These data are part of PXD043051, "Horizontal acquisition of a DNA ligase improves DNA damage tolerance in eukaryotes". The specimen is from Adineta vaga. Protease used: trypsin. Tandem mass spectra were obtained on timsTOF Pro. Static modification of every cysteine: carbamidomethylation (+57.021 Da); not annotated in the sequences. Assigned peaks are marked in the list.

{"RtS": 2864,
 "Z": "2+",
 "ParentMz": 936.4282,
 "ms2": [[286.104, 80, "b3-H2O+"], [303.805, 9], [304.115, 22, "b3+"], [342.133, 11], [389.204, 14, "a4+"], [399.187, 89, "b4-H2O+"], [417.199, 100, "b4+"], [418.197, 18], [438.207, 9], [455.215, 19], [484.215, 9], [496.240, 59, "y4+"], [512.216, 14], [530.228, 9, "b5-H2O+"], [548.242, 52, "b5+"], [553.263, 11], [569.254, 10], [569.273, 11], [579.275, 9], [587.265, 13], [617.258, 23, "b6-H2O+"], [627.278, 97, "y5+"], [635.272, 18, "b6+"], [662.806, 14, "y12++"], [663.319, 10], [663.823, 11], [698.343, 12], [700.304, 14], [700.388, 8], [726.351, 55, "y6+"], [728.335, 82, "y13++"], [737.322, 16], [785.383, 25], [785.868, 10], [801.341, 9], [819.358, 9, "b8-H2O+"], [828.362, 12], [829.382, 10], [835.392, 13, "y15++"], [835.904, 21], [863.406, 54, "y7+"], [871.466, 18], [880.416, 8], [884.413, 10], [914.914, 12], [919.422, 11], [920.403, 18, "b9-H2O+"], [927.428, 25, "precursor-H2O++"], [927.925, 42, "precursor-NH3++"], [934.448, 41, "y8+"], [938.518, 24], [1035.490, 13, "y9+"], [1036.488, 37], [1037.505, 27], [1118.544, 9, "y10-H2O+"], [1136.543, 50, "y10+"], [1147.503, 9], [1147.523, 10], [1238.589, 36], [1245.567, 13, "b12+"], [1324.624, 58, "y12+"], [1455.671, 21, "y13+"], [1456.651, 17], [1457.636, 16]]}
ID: DSTIMSTTTAHVMYDAK (99%)
Modified residues: none
Error: -1.2 ppm
Bonds covered: 12 of 16
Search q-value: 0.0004
Source protein: Uncharacterized protein (XAT740_LOCUS34710, A0A815M4V5)
Location: 185-201
Order taken from the database: D1-S2, Y14-K17